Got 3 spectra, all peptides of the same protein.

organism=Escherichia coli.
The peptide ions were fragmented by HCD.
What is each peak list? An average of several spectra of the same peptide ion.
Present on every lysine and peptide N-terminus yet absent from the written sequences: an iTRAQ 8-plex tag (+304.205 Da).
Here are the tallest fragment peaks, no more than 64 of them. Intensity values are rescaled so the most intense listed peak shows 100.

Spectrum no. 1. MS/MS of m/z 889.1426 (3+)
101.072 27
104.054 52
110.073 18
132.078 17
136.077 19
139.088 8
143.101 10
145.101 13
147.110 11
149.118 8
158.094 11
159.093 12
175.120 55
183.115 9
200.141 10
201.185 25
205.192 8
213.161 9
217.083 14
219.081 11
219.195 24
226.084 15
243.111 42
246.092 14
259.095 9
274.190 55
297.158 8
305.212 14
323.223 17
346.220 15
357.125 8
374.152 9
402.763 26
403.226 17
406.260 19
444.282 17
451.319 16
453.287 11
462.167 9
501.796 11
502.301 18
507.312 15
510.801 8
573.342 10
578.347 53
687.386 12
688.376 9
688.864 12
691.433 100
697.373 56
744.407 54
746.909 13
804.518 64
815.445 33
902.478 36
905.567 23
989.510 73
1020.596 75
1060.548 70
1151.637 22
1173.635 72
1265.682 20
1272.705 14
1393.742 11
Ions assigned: 175.120 y1 +R, 274.190 y2 +V, 502.301 y4 +VE, 573.342 y5 +A, 687.386 y6 +N, 744.407 y7 +G, 815.445 y8 +A, 902.478 y9 +S, 989.510 y10 +S, 1060.548 y11 +A, 1173.635 y12 +L, 1272.705 y13 +V, 406.260 b1 +T, 507.312 b2 +T, 578.347 b3 +A, 691.433 b4 +L, 804.518 b5 +L, 905.567 b6 +T, 1020.596 b7 +D, 1151.637 b8 +M, 1265.682 b9 +N, 1393.742 b10 +Q, 158.094 y1-NH3, 213.161 internal VL, 217.083 internal TD, 243.111 internal NQ, 246.092 internal MN, 374.152 internal MNQ, 462.167 internal TDMN, 101.072 imm Q, 104.054 imm M, 305.212 whole tag
Rank 1: TTALLTDMNQVLASSAGNAVEVR
Estimated probability: 99%
Other contenders: n/a

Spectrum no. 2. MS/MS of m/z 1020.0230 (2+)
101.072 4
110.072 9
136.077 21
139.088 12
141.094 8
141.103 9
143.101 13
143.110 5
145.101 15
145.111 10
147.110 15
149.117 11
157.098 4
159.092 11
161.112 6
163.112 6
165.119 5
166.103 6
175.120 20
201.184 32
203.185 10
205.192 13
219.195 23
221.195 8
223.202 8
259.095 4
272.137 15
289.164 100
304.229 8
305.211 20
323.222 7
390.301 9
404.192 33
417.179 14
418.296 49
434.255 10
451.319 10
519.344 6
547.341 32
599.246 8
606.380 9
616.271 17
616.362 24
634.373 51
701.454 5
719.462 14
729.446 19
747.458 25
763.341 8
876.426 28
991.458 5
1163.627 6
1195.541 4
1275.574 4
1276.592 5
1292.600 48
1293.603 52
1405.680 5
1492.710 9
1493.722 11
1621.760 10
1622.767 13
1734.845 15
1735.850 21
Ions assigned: 175.120 y1 +R, 289.164 y2 +N, 404.192 y3 +D, 616.271 y5 +PD, 763.341 y6 +F, 876.426 y7 +I, 991.458 y8 +D, 1195.541 y10 +GF, 1292.600 y11 +P, 1405.680 y12 +I, 1492.710 y13 +S, 1621.760 y14 +E, 418.296 b1 +L, 547.341 b2 +E, 634.373 b3 +S, 747.458 b4 +I, 1163.627 b8, 272.137 y2-NH3, 599.246 y5-NH3, 1275.574 y11-NH3, 616.362 b3-H2O, 729.446 b4-H2O, 390.301 a1, 519.344 a2, 606.380 a3, 719.462 a4, 417.179 internal PGFD, 305.211 whole tag, 1276.592 y11-NH3 iso1, 1293.603 y11 iso1, 1493.722 y13 iso1, 1622.767 y14 iso1
Rank 1: LESIPGFDIFPDDNR
Estimated probability: 99%
Other contenders: n/a

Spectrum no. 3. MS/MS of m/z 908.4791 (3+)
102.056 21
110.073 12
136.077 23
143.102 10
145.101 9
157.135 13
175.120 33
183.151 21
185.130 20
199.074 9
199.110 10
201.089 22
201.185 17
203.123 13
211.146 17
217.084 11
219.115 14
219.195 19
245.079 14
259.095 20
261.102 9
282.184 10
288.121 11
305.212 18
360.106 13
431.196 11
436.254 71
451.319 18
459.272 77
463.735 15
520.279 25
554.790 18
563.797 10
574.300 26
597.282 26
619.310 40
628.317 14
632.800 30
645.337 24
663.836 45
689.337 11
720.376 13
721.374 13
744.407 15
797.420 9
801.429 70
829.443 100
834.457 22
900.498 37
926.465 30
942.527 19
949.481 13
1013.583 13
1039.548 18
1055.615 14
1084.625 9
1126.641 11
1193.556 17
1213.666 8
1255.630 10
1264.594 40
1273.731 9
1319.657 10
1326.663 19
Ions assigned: 175.120 y1 +R, 459.272 y5, 574.300 y6 +N(deam), 645.337 y7 +A, 744.407 y8 +V, 801.429 y9 +G, 900.498 y10 +V, 1013.583 y11 +I, 1084.625 y12 +A, 1213.666 y13 +E, 436.254 b1 +M, 797.420 b4 +PTY, 926.465 b5 +E, 1039.548 b6 +L, 1255.630 b8 +SE, 1326.663 b9 +A, 628.317 y7-NH3, 288.121 internal SEA, 102.056 imm E, 136.077 imm Y, 305.212 whole tag
Rank 1: MPTYELSEALAEAIVGVAN(deam)GAGVR
Estimated probability: 99%
Other contenders: n/a

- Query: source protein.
  Thymidine phosphorylase (deoA, P07650).

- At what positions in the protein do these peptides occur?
  LESIPGFDIFPDDNR (127-141), MPTYELSEALAEAIVGVANGAGVR (211-234), TTALLTDMNQVLASSAGNAVEVR (235-257).

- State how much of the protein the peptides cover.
  62 of its 440 residues (14%).